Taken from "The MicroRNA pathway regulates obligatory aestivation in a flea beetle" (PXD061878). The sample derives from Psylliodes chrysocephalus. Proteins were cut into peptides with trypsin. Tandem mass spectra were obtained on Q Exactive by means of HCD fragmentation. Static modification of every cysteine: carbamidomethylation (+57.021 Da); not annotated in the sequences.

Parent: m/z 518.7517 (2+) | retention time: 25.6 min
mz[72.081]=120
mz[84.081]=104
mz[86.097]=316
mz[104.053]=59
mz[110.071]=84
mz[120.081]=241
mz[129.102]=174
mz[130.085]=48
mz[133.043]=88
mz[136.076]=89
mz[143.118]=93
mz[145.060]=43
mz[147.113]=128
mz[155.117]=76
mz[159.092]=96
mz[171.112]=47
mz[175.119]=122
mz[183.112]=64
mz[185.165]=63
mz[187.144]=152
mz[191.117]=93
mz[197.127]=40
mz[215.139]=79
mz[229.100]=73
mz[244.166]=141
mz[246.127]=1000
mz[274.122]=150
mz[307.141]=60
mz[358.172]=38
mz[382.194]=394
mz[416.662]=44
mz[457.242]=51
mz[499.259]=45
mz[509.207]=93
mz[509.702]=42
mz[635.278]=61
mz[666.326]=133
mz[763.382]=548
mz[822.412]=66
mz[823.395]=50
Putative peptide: CLPPYVCK
Chance of being right: 0.98
Alternatives: n/a
Elemental formula: C46H73N11O12S2; Calculated monoisotopic mass: 1035.4882 Da; Error: +0.7 ppm; Intensity explained: 63%; Bonds covered: 4 of 7; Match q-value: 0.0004; Species: Psylliodes chrysocephalus; Order not shown by the fragments: C1-L2, P4-V6
Peak labels:
mz[72.081]=120 imm V
mz[84.081]=104 imm K-NH3
mz[86.097]=316 imm L/I
mz[104.053]=59 unknown
mz[110.071]=84 unknown
mz[120.081]=241 unknown
mz[129.102]=174 y1-H2O
mz[130.085]=48 y1-NH3
mz[133.043]=88 a1
mz[136.076]=89 imm Y
mz[143.118]=93 unknown
mz[145.060]=43 unknown
mz[147.113]=128 y1
mz[155.117]=76 unknown
mz[159.092]=96 unknown
mz[171.112]=47 unknown
mz[175.119]=122 unknown
mz[183.112]=64 unknown
mz[185.165]=63 unknown
mz[187.144]=152 unknown
mz[191.117]=93 unknown
mz[197.127]=40 unknown
mz[215.139]=79 unknown
mz[229.100]=73 unknown
mz[244.166]=141 unknown
mz[246.127]=1000 a2
mz[274.122]=150 b2
mz[307.141]=60 y2
mz[358.172]=38 unknown
mz[382.194]=394 y6^2
mz[416.662]=44 unknown
mz[457.242]=51 internal PPYV
mz[499.259]=45 unknown
mz[509.207]=93 unknown
mz[509.702]=42 unknown
mz[635.278]=61 unknown
mz[666.326]=133 y5
mz[763.382]=548 y6
mz[822.412]=66 unknown
mz[823.395]=50 unknown